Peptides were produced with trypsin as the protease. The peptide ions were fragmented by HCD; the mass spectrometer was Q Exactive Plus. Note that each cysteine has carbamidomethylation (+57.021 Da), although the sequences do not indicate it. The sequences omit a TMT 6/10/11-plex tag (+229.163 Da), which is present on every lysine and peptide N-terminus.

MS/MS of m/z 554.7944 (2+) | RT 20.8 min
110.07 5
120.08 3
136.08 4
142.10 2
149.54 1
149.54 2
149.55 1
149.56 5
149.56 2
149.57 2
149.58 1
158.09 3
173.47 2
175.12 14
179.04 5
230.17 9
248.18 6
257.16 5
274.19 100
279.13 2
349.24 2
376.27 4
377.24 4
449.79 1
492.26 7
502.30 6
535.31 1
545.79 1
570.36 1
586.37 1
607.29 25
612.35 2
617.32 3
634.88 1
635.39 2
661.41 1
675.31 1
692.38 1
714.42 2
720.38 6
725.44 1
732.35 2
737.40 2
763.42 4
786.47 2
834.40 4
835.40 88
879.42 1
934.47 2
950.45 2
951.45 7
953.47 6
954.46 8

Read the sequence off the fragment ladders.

Precursor m/z = 554.7944, charge = 2+, neutral mass = 1107.574 Da.

Start at 19.018 (water plus a proton) and follow the y series from the C-terminus:
y1 175.12: +156.10 = R
y2 274.19: +99.07 = V
y4 502.30: +228.11 = a gap that may be D + L/I, or E + V, or M + P (this step gives no order)
y5 617.32: +115.02 = D
y6 732.35: +115.03 = possibly D
Interval from the last y ion to the full peptide (MH+): 376.23 = F with the terminal +229.16

b series, N-terminal residue first, counted from a proton (1.007):
b1 377.24: +376.23 = F with the terminal +229.16
b2 492.26: +115.02 = possibly D
b3 607.29: +115.03 = D
b4 720.38: +113.09 = L/I
b5 835.40: +115.02 = D
b6 934.47: +99.07 = V
Interval from the last b ion to the full peptide (MH+ less H2O): 156.10 = R

Reading, N- to C-terminus: F<gap 115.02>DLDVR (unresolved stretches are given as masses). L = Leu or Ile.

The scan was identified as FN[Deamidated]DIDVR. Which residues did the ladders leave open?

115.02 Da is N[Deamidated], whose residues add up to 115.027.
The whole peptide comes to 1107.576 Da, against 1107.574 measured.

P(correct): 99%
Labelled peaks: 120.08 (Imm-F), 158.09 (y1-NH3), 175.12 (y1), 230.17 (intact tag), 257.16 (y2-NH3), 274.19 (y2), 349.24 (a1), 377.24 (b1), 492.26 (b2), 502.30 (y4), 545.79 (precursor-H2O++), 607.29 (b3), 617.32 (y5), 692.38 (a4), 720.38 (b4), 732.35 (y6), 835.40 (b5), 934.47 (b6)